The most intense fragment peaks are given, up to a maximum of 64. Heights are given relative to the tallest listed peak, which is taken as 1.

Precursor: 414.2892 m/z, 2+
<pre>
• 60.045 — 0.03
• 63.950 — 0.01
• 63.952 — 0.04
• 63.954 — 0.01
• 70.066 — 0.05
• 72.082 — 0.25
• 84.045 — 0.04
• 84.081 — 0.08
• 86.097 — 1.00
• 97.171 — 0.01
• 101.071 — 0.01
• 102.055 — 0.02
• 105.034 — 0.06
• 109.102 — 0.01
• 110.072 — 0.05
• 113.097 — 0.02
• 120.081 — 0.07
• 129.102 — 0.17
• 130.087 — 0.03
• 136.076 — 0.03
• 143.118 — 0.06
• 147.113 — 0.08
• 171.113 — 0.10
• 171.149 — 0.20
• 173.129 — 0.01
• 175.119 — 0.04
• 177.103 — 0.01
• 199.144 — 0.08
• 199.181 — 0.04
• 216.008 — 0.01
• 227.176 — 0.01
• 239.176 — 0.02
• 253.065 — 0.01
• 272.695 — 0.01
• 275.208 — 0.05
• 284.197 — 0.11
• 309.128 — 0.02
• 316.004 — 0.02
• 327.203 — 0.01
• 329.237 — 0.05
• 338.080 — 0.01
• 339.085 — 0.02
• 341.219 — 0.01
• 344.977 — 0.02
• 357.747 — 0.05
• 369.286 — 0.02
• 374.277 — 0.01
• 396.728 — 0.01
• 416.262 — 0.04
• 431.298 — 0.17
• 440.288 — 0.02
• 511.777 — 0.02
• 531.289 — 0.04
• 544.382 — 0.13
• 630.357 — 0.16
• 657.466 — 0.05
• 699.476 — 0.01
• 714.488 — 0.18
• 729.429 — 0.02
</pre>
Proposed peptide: LGLIGVKK (99%)
Modifications: none | Calculated mass: 826.5640 Da | Precursor error: -0.2 ppm | Cleavages seen: 7 of 7 | Stretches of unproven order: none
Fragment annotation: immonium V 72.082, immonium K-NH3 84.081, immonium L/I 86.097, y1-H2O 129.102, y1-NH3 130.087, a2 143.118, y1 147.113, b2 171.113, internal LI-CO 199.181, internal LI 227.176, y5(2+) 272.695, y2 275.208, b3 284.197, y6(2+) 329.237, internal GLIG 341.219, y7(2+) 357.747, y3 374.277, y4 431.298, y5 544.382, y6 657.466, y7 714.488
Another precursor seems to contribute: VVVDLQR, 2+, precursor 414.75. Ions: y1 175.119, b2 199.144, y3 416.262, y4 531.289, y5 630.357, y6 729.429

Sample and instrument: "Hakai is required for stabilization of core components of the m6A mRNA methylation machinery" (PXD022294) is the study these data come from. The sample was sourced from Drosophila melanogaster. The sample: strain: S2R+; material: cells; genotype: control knockdown (lacZ dsRNA). The enzyme used for digestion was trypsin. Measured on Q Exactive Plus (HCD).